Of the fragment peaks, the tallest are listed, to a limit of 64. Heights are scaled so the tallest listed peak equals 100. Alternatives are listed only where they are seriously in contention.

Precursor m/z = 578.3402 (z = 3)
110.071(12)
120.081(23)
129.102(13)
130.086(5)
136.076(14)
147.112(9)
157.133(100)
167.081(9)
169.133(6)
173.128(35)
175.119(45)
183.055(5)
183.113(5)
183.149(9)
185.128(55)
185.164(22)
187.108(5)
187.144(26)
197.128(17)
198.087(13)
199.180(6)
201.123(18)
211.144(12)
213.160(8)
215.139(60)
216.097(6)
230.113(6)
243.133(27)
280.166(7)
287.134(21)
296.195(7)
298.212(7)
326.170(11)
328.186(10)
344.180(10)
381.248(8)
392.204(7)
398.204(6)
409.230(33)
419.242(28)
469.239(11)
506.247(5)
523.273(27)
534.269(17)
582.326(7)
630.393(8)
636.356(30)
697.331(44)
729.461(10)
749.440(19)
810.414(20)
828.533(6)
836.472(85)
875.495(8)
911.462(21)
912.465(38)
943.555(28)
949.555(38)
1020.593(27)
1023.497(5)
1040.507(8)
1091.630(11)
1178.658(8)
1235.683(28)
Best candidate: AILTVGSAAISLLNPHR 99%
PTMs: none
Matched intensity: 61%
Neutral mass: 1731.999 Da
Stretches of unproven order: A1-I2, T4-V5, P15-H16
What each peak is: {"175.119": "y1", "409.230": "y3", "523.273": "y4", "636.356": "y5", "749.440": "y6", "836.472": "y7", "949.555": "y8", "1020.593": "y9", "1091.630": "y10", "1178.658": "y11", "1235.683": "y12", "185.128": "b2", "298.212": "b3", "392.204": "y3-NH3", "506.247": "y4-NH3", "381.248": "b4-H2O", "157.133": "a2", "173.128": "internal TV-CO", "183.113": "internal TV-H2O", "187.144": "internal LT-CO", "197.128": "internal LT-H2O", "198.087": "internal GSA-H2O", "201.123": "internal TV", "215.139": "internal LT", "216.097": "internal GSA", "230.113": "internal SAA", "287.134": "internal GSAA", "110.071": "imm. H"}

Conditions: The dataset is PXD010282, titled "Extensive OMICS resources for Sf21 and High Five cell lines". Organisms in this study: Spodoptera frugiperda and Trichoplusia ni. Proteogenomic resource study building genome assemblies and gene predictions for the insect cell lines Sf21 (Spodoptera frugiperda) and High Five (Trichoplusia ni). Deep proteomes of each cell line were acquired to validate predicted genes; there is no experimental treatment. Recorded for this sample: strain: Sf21; material: cells; extract: tryptic peptides, high pH reversed-phase prefractionated; method: MaxQuant Andromeda peak list, HCD FTMS. Protease: trypsin. Where isotope peaks gave a fragment's charge, it was converted to its singly charged m/z.